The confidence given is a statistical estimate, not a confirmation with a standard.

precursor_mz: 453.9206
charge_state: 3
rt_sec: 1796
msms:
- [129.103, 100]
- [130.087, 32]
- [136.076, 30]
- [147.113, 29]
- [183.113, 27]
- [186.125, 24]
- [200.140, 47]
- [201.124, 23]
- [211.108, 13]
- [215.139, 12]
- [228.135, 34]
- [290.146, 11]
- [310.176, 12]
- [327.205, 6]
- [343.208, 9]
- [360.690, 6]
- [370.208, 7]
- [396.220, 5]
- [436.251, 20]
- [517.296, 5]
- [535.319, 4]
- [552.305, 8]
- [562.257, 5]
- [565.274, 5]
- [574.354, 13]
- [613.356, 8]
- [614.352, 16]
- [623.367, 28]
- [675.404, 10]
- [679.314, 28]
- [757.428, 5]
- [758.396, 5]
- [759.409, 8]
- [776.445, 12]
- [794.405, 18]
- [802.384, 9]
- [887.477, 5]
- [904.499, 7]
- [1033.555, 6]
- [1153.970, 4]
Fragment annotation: y1 (147.113), y5 (574.354), y6 (675.404), y7 (776.445), y8 (904.499), y9 (1033.555), b2 (228.135), b3 (327.205), y1-H2O (129.103), y1-NH3 (130.087), y8-NH3 (887.477), b2-NH3 (211.108), b3-NH3 (310.176), a2 (200.140)
Top hit: LNVEQTTGEIKK - 0.99
Modified residues: none
Formula: C58H102N16O21
Calculated mass: 1358.7405 Da
Precursor error: -0.4 ppm
Matched intensity: 49%
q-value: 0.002
Precursor neutral mass: 1358.740 Da

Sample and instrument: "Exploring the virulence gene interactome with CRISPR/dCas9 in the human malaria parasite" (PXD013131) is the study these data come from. Sampled organism(s): Plasmodium falciparum 3D7. Formaldehyde cross-linked ring-stage parasites, nuclear chromatin sonicated, anti-HA immunoprecipitation of dCas9-3HA, on-bead trypsin/LysC digestion, C18 StageTip desalting; nanoLC-MS/MS data-dependent label-free on Q Exactive HF-X. The sample: strain: 3D7. Proteolysis was carried out with trypsin. The spectra come from Q Exactive HF-X, and fragmentation was by HCD.